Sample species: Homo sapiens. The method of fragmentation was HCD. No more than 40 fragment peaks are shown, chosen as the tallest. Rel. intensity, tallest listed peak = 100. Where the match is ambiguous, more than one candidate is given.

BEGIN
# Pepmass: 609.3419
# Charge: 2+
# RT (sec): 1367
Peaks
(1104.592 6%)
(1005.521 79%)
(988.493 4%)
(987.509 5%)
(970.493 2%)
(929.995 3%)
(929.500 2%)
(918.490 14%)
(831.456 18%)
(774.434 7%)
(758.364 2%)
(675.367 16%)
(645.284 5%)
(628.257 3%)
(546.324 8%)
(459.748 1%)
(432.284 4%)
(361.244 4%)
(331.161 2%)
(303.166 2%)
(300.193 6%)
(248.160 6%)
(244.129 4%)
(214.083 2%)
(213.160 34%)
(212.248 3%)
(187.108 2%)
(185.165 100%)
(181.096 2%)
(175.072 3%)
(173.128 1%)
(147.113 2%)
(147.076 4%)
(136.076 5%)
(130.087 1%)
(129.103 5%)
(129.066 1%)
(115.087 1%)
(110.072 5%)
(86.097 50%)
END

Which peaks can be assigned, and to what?
185.165 = a(2), 1005.521 = y(10), 86.097 = L/I immonium, 213.160 = b(2), 831.456 = y(8), 675.367 = y(6), 918.490 = y(9), 546.324 = y(5), 774.434 = y(7), 248.160 = y(2), 1104.592 = y(11), 300.193 = b(3), 129.103 = y(1)-H2O, 987.509 = y(10)-H2O, 361.244 = y(3), 147.076 = int. SS-CO, 988.493 = y(10)-NH3, 432.284 = y(4), 244.129 = int. SGV, 175.072 = int. SS, 331.161 = int. VSSG, 147.113 = y(1), 187.108 = int. VS, 130.087 = y(1)-NH3, 459.748 = y(9)²⁺

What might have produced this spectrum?
- LVSSGVENALTK, 99%